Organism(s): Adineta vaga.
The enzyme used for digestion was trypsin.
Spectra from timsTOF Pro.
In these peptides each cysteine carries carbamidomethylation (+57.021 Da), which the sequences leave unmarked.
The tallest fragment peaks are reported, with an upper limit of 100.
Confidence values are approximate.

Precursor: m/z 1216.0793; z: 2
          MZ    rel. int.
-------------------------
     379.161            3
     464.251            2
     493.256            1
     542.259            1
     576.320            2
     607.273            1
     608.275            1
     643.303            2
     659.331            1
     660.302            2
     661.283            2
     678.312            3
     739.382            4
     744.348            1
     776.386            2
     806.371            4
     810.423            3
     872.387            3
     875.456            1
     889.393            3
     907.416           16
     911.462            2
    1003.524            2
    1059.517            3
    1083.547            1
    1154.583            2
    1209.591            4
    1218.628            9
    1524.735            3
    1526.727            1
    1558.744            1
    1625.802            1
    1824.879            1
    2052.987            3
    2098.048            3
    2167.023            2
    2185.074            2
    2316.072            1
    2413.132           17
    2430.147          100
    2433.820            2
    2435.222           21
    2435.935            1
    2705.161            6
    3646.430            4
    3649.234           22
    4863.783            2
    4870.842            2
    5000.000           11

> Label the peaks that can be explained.
379.161 = b3 | 576.320 = y5 | 607.273 = b5 | 660.302 = b6-H2O | 661.283 = b6-NH3 | 678.312 = b6 | 739.382 = y6 | 806.371 = b7 | 810.423 = y7 | 889.393 = b8-H2O | 907.416 = b8 | 911.462 = y8 | 1083.547 = y10 | 1154.583 = y11 | 1524.735 = y15 | 1625.802 = y16 | 1824.879 = y18 | 2052.987 = y20 | 2167.023 = y21

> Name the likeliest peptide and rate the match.
TYNIDAQTPDSAATATAYLCGVK
Certainty: high

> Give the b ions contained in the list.
b3, b5, b6, b7 and b8.

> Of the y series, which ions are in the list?
y5, y6, y7, y8, y10, y11, y15, y16, y18, y20 and y21.

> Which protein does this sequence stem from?
Alkaline phosphatase, tissue-nonspecific isozyme (IZO911_LOCUS30998, A0A814ZFM6, Adineta steineri), residues 110 to 132 (other genes whose proteins hold it: 6).